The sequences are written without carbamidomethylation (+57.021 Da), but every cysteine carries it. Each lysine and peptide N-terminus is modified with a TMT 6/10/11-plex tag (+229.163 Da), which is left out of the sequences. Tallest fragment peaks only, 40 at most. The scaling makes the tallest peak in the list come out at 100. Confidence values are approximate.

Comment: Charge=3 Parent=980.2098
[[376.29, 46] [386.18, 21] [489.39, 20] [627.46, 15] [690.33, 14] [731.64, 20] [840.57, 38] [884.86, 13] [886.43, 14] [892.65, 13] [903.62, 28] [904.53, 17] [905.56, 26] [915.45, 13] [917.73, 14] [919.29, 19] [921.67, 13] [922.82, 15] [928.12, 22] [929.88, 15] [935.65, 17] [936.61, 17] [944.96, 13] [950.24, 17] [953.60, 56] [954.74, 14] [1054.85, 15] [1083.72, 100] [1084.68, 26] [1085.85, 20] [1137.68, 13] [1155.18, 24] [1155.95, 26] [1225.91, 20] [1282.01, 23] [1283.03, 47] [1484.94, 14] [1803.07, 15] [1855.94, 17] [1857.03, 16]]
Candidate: GVPIEDIPSSTASDWAPAAIELLK (prob. 0.90)
Modified residues: only the fixed ones
Monoisotopic mass: 2937.6105 Da
Bond coverage: 9 of 23
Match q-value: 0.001
From protein: Carbamoyl-phosphate synthase (glutamine-hydrolyzing) (PECAL_3P22990, A0A8J2SSL2)
Taxon: Pelagomonas calceolata
Annotated peaks: 376.29 is y1, 386.18 is b2, 489.39 is y2, 731.64 is y4, 840.57 is b6, 935.65 is b7-H2O, 944.96 is y16++, 953.60 is b7, 954.74 is b7 isotope, 1083.72 is y8, 1084.68 is y8 isotope, 1137.68 is b9, 1225.91 is b22++, 1282.01 is b23++, 1855.94 is b16, 1857.03 is b16 isotope

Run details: The specimen is from Pelagomonas calceolata. Enzyme: trypsin. Measured on LTQ Orbitrap Velos (CID). Fragment tolerance: 0.5 m/z.